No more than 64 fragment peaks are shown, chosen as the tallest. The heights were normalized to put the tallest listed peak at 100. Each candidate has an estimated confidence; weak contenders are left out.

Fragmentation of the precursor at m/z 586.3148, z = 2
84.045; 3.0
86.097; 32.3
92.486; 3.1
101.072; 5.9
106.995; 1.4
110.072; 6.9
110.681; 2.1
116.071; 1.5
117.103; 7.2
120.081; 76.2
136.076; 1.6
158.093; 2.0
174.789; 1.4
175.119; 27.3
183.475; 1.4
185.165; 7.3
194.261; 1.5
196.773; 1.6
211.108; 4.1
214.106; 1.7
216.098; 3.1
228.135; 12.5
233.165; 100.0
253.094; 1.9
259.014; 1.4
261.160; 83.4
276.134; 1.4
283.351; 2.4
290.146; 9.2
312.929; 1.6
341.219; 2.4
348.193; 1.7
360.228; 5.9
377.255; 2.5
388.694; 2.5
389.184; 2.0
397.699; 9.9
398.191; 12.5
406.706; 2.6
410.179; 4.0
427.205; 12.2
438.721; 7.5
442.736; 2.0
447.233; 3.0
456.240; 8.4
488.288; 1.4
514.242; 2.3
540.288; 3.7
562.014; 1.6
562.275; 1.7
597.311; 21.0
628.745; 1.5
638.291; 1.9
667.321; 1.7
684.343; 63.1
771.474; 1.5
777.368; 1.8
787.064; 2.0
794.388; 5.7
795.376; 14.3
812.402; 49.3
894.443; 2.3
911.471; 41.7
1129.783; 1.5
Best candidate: FLVQSGIHDR
Match probability: 99%
PTMs: none
Formula: C52H82N16O15
Error: +0.4 ppm
Share of listed intensity explained: 89%
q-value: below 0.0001
Neutral mass: 1170.615 Da
Peaks accounted for: Imm-Q-NH3 84.045, Imm-L/I 86.097, Imm-Q 101.072, Imm-H 110.072, Imm-F 120.081, y1-NH3 158.093, y1 175.119, internal QS 216.098, internal VQ 228.135, a2 233.165, internal HD 253.094, b2 261.160, y2 290.146, internal LVQ 341.219, b3 360.228, y7-H2O(2+) 397.699, y7-NH3(2+) 398.191, y7(2+) 406.706, y3-NH3 410.179, y3 427.205, y8-H2O(2+) 447.233, y8(2+) 456.240, b4 488.288, y4 540.288, y5 597.311, y6-NH3 667.321, y6 684.343, y7-H2O 794.388, y7-NH3 795.376, y7 812.402, y8-NH3 894.443, y8 911.471

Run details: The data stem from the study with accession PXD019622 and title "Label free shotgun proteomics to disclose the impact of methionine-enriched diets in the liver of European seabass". The sample was sourced from Dicentrarchus labrax. Sample details: material: liver; time: 85 days of feeding. Peptides were produced with trypsin as the protease. What were the spectra measured on? Q Exactive.